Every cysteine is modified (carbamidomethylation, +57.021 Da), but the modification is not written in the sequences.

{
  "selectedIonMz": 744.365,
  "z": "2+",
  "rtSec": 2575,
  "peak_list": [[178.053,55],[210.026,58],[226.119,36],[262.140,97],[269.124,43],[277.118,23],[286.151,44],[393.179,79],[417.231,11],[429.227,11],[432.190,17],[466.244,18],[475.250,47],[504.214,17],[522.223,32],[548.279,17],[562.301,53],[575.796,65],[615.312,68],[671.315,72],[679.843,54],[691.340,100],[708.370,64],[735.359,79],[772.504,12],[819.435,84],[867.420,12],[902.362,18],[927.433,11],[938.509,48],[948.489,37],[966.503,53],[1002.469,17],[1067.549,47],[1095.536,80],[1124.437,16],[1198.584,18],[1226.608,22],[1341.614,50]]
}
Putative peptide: ERYIEKFEMDK - 99%
Mods: none
Chemical formula: C66H102N16O21S
Monoisotopic mass: 1486.7126 Da
Share of listed intensity explained: 67%
Precursor neutral mass: 1486.715 Da
Peak annotations:
ion	m/z
y2 +DK	262.140
y3 +M	393.179
y4 +E	522.223
y10^2	679.843
b2 +ER	286.151
b4 +YI	562.301
b5 +E	691.340
b6 +K	819.435
b7 +F	966.503
b8 +E	1095.536
b8^2	548.279
b10 +MD	1341.614
b10^2	671.315
y4-H2O	504.214
b2-NH3	269.124
b3-NH3	432.190
b7-H2O	948.489
a7	938.509
a8	1067.549
p-H2O^2	735.359
internal-FE	277.118

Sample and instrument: The sample derives from Salmo salar. Experimental condition: material: blood plasma. Digestion: trypsin. Run on Q Exactive.